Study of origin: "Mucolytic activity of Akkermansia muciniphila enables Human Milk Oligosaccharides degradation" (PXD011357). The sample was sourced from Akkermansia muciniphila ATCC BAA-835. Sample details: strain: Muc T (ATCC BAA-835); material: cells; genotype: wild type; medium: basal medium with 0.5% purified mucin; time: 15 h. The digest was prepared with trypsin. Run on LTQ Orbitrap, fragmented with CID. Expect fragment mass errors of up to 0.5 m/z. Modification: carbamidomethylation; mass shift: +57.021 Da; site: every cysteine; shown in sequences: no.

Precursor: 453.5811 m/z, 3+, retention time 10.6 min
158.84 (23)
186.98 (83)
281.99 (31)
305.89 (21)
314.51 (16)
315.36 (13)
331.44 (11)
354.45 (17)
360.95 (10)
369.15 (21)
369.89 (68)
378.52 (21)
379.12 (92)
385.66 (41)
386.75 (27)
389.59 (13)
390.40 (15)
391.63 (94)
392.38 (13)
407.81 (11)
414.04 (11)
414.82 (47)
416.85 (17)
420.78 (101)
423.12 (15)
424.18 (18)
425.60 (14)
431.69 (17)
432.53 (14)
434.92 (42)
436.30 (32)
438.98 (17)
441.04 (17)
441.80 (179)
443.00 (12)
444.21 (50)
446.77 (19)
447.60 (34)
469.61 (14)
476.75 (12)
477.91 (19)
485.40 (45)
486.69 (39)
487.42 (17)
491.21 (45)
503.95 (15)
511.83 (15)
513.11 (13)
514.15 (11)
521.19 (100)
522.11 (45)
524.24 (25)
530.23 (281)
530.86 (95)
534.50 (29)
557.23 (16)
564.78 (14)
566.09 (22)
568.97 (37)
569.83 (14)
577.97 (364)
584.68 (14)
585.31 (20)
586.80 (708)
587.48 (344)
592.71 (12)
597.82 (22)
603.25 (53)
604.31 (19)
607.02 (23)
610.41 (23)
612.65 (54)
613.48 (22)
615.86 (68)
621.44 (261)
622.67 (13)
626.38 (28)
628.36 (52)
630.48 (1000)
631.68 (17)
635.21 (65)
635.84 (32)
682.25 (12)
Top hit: VSLSTDKHTVSGK
Confidence: 0.99
Chemical formula: C57H99N17O21
Theoretical neutral mass: 1357.7201 Da
Precursor mass error: +1.0 ppm
Share of listed intensity explained: 62%
Cleavages seen: 9 of 12
Organism: Akkermansia muciniphila
Residues the ladder does not order: V10-K13
Labelled peaks: {"b2": 186.98, "b4-18": 369.15, "y7^2": 379.12, "y11^3": 391.63, "y12^3": 420.78, "y8^2": 436.30, "b9^2": 485.40, "y9^2": 486.69, "y5": 491.21, "y10-18^2": 521.19, "y10^2": 530.23, "b11^2 or y11-18^2": 577.97, "y11^2": 586.80, "b6": 603.25, "b6 13C": 604.31, "y12-18^2": 621.44, "y6": 628.36, "y12^2": 630.48}